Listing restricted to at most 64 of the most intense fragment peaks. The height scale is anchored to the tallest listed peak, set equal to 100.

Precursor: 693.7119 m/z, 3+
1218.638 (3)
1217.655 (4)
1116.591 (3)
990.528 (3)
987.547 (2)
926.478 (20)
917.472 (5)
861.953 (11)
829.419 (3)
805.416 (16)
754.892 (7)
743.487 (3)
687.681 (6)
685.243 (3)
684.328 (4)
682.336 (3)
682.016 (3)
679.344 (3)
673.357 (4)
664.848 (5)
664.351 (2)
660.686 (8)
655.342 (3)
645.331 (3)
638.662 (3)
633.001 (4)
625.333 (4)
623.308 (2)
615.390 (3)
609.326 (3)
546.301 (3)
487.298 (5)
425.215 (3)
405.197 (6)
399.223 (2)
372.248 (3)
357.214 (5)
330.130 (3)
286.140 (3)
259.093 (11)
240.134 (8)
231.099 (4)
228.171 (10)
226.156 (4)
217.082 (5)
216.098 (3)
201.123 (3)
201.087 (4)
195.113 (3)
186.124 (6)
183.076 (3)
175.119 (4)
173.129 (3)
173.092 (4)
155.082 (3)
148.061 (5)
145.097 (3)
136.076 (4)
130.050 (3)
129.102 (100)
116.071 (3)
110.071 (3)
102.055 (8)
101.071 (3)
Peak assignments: 175.119 is y(1) | 487.298 is y(4) | 615.390 is y(5) | 743.487 is y(6) | 372.248 is y(6)^2 | 987.547 is y(8) | 1116.591 is y(9) | 1217.655 is y(10) | 609.326 is y(10)^2 | 673.357 is y(11)^2 | 754.892 is y(12)^2 | 805.416 is y(13)^2 | 861.953 is y(14)^2 | 926.478 is y(15)^2 | 990.528 is y(16)^2 | 660.686 is y(16)^3 | 228.171 is b(2) | 357.214 is b(3) | 664.351 is y(11)-H2O^2 | 664.848 is y(11)-NH3^2 | 917.472 is y(15)-H2O^2 | 101.071 is imm(Q) | 102.055 is imm(E) | 136.076 is imm(Y)
Likeliest peptide: VKELTYQTEEDKKNVVR - 0.99
Mods: none | Calculated mass: 2078.1008 Da | Precursor mass error: +6.3 ppm | Share of listed intensity explained: 36% | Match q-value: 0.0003 | Residues whose order the peaks leave open: E10-D11, N14-V16

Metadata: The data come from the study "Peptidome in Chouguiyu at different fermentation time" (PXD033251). The sample is from Siniperca chuatsi. The sample: material: fermented fish (Chouguiyu); treatment: spontaneous fermentation; time: 8 days fermentation; extract: peptide extract (0.01 M HCl, ethanol deproteinised). Undigested sample; no protease applied. The mass spectrometer used was Q Exactive HF, with HCD as the fragmentation method.